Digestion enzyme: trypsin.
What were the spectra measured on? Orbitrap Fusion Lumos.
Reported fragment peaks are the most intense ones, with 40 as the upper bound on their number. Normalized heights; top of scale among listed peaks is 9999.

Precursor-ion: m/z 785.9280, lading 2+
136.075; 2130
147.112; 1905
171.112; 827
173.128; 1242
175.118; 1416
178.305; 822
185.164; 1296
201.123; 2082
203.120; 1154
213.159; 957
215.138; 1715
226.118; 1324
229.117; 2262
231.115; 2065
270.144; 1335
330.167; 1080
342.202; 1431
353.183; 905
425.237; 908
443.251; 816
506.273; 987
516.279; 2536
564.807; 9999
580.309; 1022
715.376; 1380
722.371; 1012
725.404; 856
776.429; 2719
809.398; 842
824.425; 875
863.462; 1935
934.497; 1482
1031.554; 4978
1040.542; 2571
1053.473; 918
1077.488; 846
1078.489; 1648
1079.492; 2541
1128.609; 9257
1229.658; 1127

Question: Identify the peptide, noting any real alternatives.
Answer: {"LN[Deamidated]ITPPASPVFGASAK": "98%"}

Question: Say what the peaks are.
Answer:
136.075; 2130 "?"
147.112; 1905 "y1"
171.112; 827 "?"
173.128; 1242 "?"
175.118; 1416 "?"
178.305; 822 "?"
185.164; 1296 "?"
201.123; 2082 "a2"
203.120; 1154 "?"
213.159; 957 "?"
215.138; 1715 "internal IT"
226.118; 1324 "?"
229.117; 2262 "b2"
231.115; 2065 "?"
270.144; 1335 "?"
330.167; 1080 "internal N[Deamidated]IT"
342.202; 1431 "b3"
353.183; 905 "internal PPAS"
425.237; 908 "b4-H2O"
443.251; 816 "b4"
506.273; 987 "?"
516.279; 2536 "y11^2"
564.807; 9999 "y12^2"
580.309; 1022 "y6"
715.376; 1380 "?"
722.371; 1012 "?"
725.404; 856 "?"
776.429; 2719 "y8"
809.398; 842 "?"
824.425; 875 "?"
863.462; 1935 "y9"
934.497; 1482 "y10"
1031.554; 4978 "y11"
1040.542; 2571 "?"
1053.473; 918 "?"
1077.488; 846 "?"
1078.489; 1648 "?"
1079.492; 2541 "?"
1128.609; 9257 "y12"
1229.658; 1127 "y13"

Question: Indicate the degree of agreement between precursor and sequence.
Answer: Expected m/z 785.9274; deviation +0.8 ppm.